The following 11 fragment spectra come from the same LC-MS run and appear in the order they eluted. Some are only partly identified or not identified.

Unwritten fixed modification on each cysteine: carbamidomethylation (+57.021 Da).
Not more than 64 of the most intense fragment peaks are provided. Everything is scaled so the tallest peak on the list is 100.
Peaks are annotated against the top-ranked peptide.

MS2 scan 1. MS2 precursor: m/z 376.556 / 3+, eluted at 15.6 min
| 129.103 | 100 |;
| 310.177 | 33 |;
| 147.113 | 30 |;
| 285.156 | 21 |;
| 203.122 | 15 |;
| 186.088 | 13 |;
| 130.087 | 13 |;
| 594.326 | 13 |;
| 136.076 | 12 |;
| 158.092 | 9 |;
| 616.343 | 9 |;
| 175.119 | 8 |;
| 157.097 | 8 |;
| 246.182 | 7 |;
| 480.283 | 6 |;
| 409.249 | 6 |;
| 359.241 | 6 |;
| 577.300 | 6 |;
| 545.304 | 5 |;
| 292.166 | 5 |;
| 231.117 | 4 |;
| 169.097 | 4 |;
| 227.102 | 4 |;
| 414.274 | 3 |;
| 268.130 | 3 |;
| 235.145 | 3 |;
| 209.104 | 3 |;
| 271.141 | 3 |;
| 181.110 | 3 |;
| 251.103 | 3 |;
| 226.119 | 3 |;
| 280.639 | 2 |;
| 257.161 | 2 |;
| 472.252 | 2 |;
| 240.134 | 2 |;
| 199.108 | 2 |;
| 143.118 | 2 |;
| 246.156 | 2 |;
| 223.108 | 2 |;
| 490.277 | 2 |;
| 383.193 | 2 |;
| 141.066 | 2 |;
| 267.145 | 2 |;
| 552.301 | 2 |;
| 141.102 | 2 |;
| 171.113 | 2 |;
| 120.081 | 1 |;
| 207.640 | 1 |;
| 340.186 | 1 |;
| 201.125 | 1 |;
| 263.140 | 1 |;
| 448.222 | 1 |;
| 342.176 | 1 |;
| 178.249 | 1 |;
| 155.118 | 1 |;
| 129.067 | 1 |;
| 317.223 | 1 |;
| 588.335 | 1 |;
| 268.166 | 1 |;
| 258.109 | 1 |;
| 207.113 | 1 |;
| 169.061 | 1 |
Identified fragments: 147.113 is y1, 246.182 is y2, 317.223 is y3, 414.274 is y4, 207.640 is y4++, 588.335 is y6, 129.103 is y1-H2O, 130.087 is y1-NH3
Candidates, best first:
* AKPELSSPAVK picked at isotope +1 - 65%
* QAARLDGAVVK - 10%
* other - 25%
More than one peptide fits the precursor and some of the fragments.

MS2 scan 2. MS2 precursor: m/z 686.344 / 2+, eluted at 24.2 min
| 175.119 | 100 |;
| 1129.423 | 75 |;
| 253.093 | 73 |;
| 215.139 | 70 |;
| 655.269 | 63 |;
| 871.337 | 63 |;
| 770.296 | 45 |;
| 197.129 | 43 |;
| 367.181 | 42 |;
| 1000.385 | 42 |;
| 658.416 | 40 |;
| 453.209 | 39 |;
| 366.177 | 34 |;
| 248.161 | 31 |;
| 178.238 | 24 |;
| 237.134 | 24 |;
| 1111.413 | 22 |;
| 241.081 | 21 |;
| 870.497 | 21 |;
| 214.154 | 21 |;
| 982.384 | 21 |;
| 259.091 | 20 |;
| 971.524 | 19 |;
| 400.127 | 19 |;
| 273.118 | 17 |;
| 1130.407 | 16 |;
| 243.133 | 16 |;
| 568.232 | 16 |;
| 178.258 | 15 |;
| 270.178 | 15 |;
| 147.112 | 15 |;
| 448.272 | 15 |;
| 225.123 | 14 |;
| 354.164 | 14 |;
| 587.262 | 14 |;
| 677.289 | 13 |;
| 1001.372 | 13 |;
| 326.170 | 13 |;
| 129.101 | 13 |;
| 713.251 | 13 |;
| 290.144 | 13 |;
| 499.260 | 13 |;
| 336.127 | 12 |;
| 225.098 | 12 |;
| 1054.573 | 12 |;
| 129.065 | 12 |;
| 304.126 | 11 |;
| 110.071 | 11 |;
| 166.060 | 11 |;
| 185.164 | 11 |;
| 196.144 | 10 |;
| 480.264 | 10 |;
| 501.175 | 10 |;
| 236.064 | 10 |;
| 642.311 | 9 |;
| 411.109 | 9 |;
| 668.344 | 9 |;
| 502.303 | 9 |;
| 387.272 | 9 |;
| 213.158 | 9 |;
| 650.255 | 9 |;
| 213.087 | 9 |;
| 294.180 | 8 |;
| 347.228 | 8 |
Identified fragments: 147.112 is y1, 248.161 is y2, 347.228 is y3, 448.272 is y4, 658.416 is y6, 870.497 is y8, 971.524 is y9, 253.093 is b2, 400.127 is b3, 501.175 is b4, 713.251 is b6, 129.101 is y1-H2O, 1054.573 is y10-CH4SO, 336.127 is b3-CH4SO, 225.098 is a2, 110.071 is imm. H
Candidates, best first:
* DHM[Oxidation]TPDPITVTK picked at isotope +1 - 90%

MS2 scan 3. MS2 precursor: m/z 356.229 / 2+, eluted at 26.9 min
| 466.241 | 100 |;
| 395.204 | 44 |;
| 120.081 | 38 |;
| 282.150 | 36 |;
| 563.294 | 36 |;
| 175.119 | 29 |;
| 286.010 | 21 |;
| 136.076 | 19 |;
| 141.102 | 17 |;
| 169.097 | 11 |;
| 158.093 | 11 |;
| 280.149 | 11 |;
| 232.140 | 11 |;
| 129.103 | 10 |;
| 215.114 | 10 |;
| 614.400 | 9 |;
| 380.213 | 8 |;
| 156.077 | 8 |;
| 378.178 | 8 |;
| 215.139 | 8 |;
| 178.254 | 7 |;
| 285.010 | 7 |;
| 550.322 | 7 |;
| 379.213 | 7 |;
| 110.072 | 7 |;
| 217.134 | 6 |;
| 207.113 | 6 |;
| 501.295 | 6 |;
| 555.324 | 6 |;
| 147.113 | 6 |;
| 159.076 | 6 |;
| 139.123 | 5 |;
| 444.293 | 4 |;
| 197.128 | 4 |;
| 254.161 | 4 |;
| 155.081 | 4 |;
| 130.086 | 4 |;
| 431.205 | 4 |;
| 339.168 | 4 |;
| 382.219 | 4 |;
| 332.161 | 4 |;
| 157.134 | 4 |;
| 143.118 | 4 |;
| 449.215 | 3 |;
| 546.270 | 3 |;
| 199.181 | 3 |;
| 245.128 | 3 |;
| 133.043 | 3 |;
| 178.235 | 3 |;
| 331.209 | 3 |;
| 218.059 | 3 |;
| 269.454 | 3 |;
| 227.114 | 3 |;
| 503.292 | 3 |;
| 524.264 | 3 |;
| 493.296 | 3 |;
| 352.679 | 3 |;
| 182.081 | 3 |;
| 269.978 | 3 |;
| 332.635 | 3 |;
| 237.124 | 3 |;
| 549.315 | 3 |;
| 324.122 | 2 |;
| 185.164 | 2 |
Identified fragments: 175.119 is y1, 232.140 is y2, 444.293 is y4, 614.400 is y6, 155.081 is b2, 158.093 is y1-NH3, 215.114 is y2-NH3
Candidates, best first:
* PGIVIGR - 70%
* other - 30%

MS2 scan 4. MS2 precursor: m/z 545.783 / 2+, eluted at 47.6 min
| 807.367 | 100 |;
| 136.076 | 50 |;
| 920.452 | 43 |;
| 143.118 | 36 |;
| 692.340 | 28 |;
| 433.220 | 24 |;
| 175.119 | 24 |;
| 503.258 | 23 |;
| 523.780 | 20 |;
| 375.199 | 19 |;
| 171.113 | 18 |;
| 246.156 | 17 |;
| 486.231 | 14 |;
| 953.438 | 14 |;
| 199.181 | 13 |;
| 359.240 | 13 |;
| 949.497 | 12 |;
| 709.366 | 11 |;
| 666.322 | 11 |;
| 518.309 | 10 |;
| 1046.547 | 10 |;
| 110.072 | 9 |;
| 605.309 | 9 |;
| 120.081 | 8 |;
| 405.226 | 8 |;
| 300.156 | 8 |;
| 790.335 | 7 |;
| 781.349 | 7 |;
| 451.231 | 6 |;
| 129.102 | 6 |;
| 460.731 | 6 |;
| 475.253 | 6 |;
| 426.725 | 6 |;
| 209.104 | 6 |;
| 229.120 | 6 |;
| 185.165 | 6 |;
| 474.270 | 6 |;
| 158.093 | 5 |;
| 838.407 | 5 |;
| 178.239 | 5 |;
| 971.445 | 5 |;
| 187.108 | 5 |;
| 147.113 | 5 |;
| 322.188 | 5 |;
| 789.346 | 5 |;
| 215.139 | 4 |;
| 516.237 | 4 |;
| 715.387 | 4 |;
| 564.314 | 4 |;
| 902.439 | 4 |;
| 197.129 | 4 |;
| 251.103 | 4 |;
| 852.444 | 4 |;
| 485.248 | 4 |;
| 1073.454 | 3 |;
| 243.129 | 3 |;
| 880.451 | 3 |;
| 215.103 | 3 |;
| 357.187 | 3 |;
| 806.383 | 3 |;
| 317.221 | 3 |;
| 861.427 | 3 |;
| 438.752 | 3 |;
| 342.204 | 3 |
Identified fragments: 175.119 is y1, 359.240 is y3, 474.270 is y4, 605.309 is y5, 692.340 is y6, 807.367 is y7, 920.452 is y8, 460.731 is y8++, 171.113 is b2, 158.093 is y1-NH3, 790.335 is y7-NH3, 902.439 is y8-H2O, 143.118 is a2, 229.120 is internal-IN[Deamidated], 300.156 is internal-DAI
Candidates, best first:
* AVIN[Deamidated]SMDAIR - 99%

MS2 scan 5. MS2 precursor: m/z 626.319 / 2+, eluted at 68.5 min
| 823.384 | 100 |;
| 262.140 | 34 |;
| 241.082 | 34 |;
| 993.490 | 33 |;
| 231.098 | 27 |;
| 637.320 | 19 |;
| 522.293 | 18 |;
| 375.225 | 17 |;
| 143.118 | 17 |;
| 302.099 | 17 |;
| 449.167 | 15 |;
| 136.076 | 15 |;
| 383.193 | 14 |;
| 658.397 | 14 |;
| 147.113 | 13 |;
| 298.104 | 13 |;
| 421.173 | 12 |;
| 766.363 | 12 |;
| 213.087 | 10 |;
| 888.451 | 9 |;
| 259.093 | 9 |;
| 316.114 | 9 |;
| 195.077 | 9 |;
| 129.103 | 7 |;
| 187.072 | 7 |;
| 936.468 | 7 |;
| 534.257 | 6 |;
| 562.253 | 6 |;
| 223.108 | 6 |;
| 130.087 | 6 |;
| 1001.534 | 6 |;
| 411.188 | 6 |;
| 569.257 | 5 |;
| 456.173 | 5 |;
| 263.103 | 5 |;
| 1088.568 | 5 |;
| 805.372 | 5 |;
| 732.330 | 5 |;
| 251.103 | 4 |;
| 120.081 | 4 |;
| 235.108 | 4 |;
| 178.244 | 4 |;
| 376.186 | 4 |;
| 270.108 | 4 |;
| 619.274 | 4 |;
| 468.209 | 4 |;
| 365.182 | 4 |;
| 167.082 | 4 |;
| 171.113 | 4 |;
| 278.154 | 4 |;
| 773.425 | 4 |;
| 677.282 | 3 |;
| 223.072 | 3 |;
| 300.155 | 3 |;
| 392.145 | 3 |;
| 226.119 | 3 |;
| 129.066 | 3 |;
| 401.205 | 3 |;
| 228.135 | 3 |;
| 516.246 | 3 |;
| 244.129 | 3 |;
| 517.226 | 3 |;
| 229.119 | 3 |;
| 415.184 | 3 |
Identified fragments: 147.113 is y1, 658.397 is y6, 773.425 is y7, 888.451 is y8, 1001.534 is y9, 1088.568 is y10, 251.103 is b2, 129.103 is y1-H2O, 130.087 is y1-NH3, 223.108 is a2, 136.076 is imm. Y
Candidates, best first:
* YSIDDPALMVK - 90%

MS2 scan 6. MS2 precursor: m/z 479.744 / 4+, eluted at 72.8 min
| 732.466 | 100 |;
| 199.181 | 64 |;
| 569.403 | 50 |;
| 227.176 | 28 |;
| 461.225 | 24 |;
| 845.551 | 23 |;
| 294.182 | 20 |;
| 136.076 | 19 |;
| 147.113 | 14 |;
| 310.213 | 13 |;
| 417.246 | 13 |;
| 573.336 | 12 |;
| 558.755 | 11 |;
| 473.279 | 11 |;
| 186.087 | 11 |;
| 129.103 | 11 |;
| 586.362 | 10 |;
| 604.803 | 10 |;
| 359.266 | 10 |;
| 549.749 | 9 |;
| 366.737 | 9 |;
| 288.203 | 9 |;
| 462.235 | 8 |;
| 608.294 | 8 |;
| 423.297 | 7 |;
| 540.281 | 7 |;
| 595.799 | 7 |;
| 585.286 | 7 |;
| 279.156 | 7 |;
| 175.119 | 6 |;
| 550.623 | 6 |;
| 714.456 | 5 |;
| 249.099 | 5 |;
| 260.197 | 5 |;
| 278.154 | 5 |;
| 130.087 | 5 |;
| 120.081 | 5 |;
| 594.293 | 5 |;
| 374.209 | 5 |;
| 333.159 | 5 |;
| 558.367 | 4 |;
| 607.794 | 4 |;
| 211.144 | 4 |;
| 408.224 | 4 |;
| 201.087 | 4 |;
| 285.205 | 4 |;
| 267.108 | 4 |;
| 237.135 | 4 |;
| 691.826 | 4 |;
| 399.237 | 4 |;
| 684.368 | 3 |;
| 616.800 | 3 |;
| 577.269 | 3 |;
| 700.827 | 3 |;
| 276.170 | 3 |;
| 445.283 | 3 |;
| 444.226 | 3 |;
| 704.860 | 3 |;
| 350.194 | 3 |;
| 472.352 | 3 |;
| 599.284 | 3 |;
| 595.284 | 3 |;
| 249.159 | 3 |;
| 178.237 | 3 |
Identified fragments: 175.119 is y1, 288.203 is y2, 417.246 is y3, 573.336 is y5, 604.803 is y11++, 704.860 is y13++, 267.108 is b2, 595.284 is b5, 558.755 is b10++, 608.294 is b11++, 700.827 is b13++, 399.237 is y3-H2O, 684.368 is y6-NH3, 595.799 is y11-H2O++, 249.099 is b2-H2O, 577.269 is b5-H2O, 549.749 is b10-H2O++, 599.284 is b11-H2O++, 691.826 is b13-H2O++
Candidates, best first:
* EHIQSLEALGVQGVEIR with a calcium ion in place of two protons (+37.947 Da) (unlocalised) - 90%

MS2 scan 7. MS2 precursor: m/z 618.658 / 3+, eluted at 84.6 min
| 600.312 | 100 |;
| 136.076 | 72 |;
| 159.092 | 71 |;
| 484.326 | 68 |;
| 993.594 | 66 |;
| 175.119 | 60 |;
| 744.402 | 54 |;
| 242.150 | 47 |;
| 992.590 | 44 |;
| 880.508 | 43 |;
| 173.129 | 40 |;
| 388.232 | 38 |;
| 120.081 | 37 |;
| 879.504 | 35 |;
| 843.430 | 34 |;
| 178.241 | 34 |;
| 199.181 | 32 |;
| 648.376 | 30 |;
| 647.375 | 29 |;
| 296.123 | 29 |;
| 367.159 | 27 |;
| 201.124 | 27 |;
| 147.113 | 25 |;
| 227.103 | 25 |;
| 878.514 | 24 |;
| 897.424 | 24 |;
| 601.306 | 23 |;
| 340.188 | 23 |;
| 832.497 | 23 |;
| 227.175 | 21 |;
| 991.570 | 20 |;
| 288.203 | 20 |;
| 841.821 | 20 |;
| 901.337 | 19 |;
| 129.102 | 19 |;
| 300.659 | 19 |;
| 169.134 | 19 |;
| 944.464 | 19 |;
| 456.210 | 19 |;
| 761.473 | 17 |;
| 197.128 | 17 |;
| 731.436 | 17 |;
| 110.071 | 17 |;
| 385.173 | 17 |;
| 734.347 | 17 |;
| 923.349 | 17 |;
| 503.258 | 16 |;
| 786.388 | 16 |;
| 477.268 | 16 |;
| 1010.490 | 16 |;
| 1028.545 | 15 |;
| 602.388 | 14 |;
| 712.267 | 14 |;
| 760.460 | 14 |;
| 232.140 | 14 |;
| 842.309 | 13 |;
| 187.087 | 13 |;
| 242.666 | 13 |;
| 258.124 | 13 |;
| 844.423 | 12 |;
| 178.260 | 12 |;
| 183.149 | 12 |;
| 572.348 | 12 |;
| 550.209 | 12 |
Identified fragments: 175.119 is y1, 388.232 is y4, 503.258 is y5, 600.312 is y6, 300.659 is y6++, 786.388 is y7, 944.464 is y9, 201.124 is b2, 173.129 is a2, 242.150 is internal-VAA, 340.188 is internal-PEL, 159.092 is imm. W
Candidates, best first:
* SIQPELVAATGWPDGGVR picked at isotope +1 - 90%

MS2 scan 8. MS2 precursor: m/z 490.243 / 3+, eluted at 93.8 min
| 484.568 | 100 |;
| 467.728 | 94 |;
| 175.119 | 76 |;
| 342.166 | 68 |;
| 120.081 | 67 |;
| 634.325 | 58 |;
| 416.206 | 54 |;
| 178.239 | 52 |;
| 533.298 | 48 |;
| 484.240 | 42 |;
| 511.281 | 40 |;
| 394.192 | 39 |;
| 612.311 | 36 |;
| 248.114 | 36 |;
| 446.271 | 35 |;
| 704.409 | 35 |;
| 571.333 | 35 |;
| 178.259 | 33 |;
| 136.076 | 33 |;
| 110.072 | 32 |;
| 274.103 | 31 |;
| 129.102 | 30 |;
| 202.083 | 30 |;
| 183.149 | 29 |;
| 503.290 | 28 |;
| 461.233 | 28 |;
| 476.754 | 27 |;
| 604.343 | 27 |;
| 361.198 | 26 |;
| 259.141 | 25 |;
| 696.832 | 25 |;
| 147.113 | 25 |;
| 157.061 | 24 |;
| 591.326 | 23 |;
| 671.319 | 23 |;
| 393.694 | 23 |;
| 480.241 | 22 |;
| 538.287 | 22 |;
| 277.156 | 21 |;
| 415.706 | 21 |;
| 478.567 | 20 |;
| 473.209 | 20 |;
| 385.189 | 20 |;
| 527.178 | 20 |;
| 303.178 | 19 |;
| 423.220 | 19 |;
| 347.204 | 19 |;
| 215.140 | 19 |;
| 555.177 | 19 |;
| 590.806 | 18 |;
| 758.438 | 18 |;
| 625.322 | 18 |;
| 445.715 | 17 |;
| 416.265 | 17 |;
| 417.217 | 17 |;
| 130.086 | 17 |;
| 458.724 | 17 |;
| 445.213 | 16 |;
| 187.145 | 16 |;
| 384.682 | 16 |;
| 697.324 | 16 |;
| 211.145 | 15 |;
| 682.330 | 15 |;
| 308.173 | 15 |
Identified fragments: 175.119 is y1, 347.204 is y3, 591.326 is y5, 704.409 is y6, 590.806 is y10++, 634.325 is y11++, 423.220 is y11+++, 461.233 is y12+++, 202.083 is b2, 555.177 is b5, 625.322 is y11-H2O++, 682.330 is y12-H2O++, 527.178 is a5, 484.240 is parent-H2O+++, 484.568 is parent-NH3+++, 417.217 is internal-MLTA
Candidates, best first:
* SNSDIPILMLTAR + a calcium ion in place of two protons (+37.947 Da) (site open) - 90%

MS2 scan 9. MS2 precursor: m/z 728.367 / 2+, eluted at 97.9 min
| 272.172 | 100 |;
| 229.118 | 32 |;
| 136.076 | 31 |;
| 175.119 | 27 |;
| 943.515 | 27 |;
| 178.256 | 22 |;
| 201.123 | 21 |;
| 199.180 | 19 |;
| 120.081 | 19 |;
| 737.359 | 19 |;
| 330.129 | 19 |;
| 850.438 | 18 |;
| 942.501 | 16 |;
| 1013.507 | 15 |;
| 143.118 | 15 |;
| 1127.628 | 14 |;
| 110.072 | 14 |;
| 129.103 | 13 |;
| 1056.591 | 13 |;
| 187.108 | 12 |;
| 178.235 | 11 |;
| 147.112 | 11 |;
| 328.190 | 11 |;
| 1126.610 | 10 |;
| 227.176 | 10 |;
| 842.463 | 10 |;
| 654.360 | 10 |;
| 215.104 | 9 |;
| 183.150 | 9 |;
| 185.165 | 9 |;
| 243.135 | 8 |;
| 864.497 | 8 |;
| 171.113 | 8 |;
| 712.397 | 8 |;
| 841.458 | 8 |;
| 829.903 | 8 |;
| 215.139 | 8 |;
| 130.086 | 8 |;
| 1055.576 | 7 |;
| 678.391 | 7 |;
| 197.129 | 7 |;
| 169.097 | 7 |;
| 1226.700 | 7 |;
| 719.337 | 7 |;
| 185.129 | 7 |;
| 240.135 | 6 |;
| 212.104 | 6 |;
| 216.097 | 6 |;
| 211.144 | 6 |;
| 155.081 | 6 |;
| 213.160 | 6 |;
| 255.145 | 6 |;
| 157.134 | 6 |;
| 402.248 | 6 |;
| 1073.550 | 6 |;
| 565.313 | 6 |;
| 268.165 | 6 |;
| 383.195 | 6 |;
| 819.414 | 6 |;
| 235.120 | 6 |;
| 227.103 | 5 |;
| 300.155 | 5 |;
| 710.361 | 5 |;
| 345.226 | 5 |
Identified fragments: 175.119 is y1, 737.359 is y6, 850.438 is y7, 1013.507 is y8, 215.104 is b2, 330.129 is b3, 719.337 is y6-H2O, 187.108 is a2, 328.190 is internal-VDL, 120.081 is imm. F, 136.076 is imm. Y
Candidates, best first:
* DVDLYISFDNVR - 90%

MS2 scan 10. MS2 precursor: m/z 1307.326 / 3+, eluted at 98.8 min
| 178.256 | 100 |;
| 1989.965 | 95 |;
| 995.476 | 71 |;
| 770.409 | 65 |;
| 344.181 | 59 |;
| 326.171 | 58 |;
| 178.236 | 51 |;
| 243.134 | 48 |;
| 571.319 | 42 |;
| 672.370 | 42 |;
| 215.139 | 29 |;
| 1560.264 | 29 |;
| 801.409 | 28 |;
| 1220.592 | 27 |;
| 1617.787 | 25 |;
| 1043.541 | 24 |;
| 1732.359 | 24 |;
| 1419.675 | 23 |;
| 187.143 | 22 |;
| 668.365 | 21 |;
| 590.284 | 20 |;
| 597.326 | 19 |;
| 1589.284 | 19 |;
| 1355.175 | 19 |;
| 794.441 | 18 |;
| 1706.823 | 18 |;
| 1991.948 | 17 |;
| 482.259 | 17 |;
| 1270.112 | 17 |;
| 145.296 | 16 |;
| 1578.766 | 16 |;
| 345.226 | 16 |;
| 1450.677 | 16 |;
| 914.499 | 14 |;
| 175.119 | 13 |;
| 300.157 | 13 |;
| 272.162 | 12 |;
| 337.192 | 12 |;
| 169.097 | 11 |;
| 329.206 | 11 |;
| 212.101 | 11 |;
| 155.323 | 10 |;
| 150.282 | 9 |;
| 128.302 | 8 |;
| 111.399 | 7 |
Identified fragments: 175.119 is y1, 345.226 is y3, 571.319 is y5, 672.370 is y6, 801.409 is y7, 914.499 is y8, 1043.541 is y9, 1706.823 is y14, 1989.965 is y17, 995.476 is y17++, 1220.592 is y21++, 1270.112 is y22++, 1355.175 is y24++, 1419.675 is y25++, 1560.264 is y28++, 243.134 is b2, 344.181 is b3, 326.171 is b3-H2O, 597.326 is b6-H2O, 668.365 is b7-H2O, 215.139 is a2, 169.097 is internal-PA, 212.101 is internal-GGP, 272.162 is internal-TIG, 300.157 is internal-EAV, 482.259 is internal-PAIEA
Candidates, best first:
* LETIGTAGGPAIEAVVYTSVPADKENYEEIETPEGIR picked at isotope +1 - 90%

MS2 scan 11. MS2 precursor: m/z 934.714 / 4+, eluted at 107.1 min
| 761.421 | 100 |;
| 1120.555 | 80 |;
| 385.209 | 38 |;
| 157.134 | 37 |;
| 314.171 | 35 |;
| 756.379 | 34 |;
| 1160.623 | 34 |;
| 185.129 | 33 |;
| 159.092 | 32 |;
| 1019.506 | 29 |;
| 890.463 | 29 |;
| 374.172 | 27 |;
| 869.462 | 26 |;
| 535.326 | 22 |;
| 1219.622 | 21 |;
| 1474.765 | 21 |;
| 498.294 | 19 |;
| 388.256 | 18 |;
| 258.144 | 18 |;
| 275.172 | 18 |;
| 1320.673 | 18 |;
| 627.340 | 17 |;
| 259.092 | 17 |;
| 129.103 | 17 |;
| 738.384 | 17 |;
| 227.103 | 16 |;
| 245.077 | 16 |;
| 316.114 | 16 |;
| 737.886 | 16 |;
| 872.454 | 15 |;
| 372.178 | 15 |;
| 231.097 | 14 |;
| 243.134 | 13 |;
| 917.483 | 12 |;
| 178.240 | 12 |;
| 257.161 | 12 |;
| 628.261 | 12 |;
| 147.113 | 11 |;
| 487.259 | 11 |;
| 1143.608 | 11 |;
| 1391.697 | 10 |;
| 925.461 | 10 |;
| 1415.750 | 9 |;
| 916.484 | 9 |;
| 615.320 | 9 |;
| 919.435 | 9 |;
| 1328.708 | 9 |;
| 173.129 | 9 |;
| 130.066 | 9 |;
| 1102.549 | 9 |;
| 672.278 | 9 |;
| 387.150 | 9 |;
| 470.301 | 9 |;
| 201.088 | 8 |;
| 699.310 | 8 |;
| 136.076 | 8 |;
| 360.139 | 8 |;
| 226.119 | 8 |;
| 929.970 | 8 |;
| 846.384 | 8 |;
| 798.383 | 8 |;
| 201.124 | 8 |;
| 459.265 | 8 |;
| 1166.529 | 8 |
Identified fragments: 147.113 is y1, 275.172 is y2, 388.256 is y3, 535.326 is y4, 761.421 is y6, 890.463 is y7, 1019.506 is y8, 1120.555 is y9, 1219.622 is y10, 1320.673 is y11, 1391.697 is y12, 185.129 is b2, 314.171 is b3, 385.209 is b4, 498.294 is b5, 627.340 is b6, 756.379 is b7, 869.462 is b8, 1160.623 is b10, 1328.708 is b12, 1415.750 is b13, 929.970 is b17++, 129.103 is y1-H2O, 257.161 is y2-H2O, 258.144 is y2-NH3, 872.454 is y7-H2O, 1102.549 is y9-H2O, 157.134 is a2, 470.301 is a5, 173.129 is internal-TV-CO, 201.088 is internal-EA, 201.124 is internal-TV, 227.103 is internal-EP, 231.097 is internal-TE, 243.134 is internal-LE, 245.077 is internal-DE, 259.092 is internal-EE, 316.114 is internal-DEA, 360.139 is internal-TEE, 372.178 is internal-LEE, 374.172 is internal-PEF, 387.150 is internal-DEAA, 487.259 is internal-PEFI, 136.076 is imm. Y, 159.092 is imm. W
Candidates, best first:
* ALEALEEIKYPASWADAVDEAAATVTEEPEFIQK picked at isotope +1 - 99%

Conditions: organism=Moorella thermoacetica ATCC 39073. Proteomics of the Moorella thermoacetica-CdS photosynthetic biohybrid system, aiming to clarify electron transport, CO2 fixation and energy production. Proteins extracted with 1% SDS and 8 M urea, sonicated, trypsin digested, C18 spin column cleanup; EASY-nano-LC 1200 coupled to Orbitrap Fusion Lumos, DDA, label-free. Recorded for this sample: strain: ATCC 39073. Digestion enzyme: trypsin. Fragment spectra were generated by HCD and measured on Orbitrap Fusion Lumos.